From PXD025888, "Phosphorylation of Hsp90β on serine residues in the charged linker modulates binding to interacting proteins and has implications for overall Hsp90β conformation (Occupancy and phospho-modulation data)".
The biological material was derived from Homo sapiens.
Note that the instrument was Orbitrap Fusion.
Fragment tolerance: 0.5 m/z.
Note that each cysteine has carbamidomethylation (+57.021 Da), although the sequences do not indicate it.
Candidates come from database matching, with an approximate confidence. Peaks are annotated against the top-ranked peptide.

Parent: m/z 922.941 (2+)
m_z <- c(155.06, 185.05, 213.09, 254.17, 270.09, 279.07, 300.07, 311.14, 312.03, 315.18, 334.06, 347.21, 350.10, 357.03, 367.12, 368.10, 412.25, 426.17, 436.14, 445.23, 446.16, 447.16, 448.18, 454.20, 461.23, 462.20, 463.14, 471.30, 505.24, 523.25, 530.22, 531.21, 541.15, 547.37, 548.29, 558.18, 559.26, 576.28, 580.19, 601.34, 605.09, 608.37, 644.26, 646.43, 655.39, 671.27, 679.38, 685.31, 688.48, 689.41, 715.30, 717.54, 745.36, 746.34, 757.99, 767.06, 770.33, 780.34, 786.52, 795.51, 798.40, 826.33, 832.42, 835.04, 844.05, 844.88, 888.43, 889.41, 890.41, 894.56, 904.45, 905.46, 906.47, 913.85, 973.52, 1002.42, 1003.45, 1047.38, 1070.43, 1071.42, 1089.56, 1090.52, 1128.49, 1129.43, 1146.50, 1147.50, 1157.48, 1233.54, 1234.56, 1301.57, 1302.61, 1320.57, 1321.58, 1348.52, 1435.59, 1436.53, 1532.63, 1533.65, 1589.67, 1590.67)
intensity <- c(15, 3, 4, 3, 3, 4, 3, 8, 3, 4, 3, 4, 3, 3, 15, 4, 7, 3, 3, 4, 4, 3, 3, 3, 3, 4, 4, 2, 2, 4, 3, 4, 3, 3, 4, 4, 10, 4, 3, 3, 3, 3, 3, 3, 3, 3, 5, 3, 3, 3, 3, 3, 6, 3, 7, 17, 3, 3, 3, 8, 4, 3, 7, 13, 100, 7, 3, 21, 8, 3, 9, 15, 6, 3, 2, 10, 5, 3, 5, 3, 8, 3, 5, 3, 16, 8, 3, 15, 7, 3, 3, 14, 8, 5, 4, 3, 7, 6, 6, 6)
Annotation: 155.06 y1 | 254.17 y2 | 311.14 y3 | 412.25 y4 | 559.26 y5 | 745.36 y7 | 832.42 y8 | 889.41 y9 | 1002.42 y10 | 1089.56 y11 | 1146.50 y12 | 1233.54 y13 | 1320.57 y14 | 1435.59 y15 | 1532.63 y16 | 767.06 y16++ | 1589.67 y17 | 795.51 y17++ | 844.05 y18++ | 1157.48 b14 | 1128.49 y12-H2O | 1302.61 y14-H2O | 835.04 y18-H2O++ | 746.34 y7 M+1 | 890.41 y9 M+1 | 1003.45 y10 M+1 | 1090.52 y11 M+1 | 1147.50 y12 M+1 | 1234.56 y13 M+1 | 1321.58 y14 M+1 | 1436.53 y15 M+1 | 1533.65 y16 M+1 | 1590.67 y17 M+1
Putative IDs:
- GTPGPDSSGSLGSGEFTGVK[Label:13C(6)15N(2)] (99%)
Calculated mass: 1843.8679 Da; Explained intensity: 59%; Cleavages seen: 18 of 19; Source protein: Epidermal growth factor receptor substrate 15-like 1 (EPS15L1, Q9UBC2); Taxon: Homo sapiens; Neutral mass: 1843.867 Da; Order not fixed by the main ion series: G1-T2